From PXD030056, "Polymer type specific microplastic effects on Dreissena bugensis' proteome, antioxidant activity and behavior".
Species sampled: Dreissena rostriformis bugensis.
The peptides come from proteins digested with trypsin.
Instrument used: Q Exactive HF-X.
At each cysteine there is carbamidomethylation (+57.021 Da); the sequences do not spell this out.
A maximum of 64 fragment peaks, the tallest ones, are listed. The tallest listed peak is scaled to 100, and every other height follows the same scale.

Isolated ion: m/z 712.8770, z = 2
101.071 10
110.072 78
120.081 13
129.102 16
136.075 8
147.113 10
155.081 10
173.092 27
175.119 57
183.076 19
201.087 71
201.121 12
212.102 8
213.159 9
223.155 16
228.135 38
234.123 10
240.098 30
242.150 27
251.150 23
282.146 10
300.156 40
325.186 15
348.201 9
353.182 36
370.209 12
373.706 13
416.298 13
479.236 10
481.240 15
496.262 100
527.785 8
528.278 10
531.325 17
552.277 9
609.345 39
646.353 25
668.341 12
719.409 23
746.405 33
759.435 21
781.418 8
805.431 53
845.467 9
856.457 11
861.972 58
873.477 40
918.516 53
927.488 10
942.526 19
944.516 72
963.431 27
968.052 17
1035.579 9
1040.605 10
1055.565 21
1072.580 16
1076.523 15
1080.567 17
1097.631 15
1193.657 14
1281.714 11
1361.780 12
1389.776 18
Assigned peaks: 175.12 y1; 416.30 y3; 531.33 y4; 646.35 y5; 759.44 y6; 873.48 y7; 944.52 y8; 1072.58 y9; 240.10 b2; 353.18 b3; 481.24 b4; 552.28 b5; 856.46 y7-NH3; 927.49 y8-NH3; 527.79 y9-H2O++; 528.28 y9-NH3++; 212.10 a2; 325.19 a3; 370.21 internal QLQ; 101.07 imm. Q
What it could be:
#1 [Gln->pyro-Glu]-QQLQANLDDLKR, 0.99
Chemical formula: C60H101N19O21
Precursor mass error: -1.7 ppm
Explained intensity: 29%
Cleavages seen: 9 of 11
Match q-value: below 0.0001
Source protein: Paramyosin (DPMN_112278, A0A9D4QQI0)
Location: 228-239
Observed mass: 1423.739 Da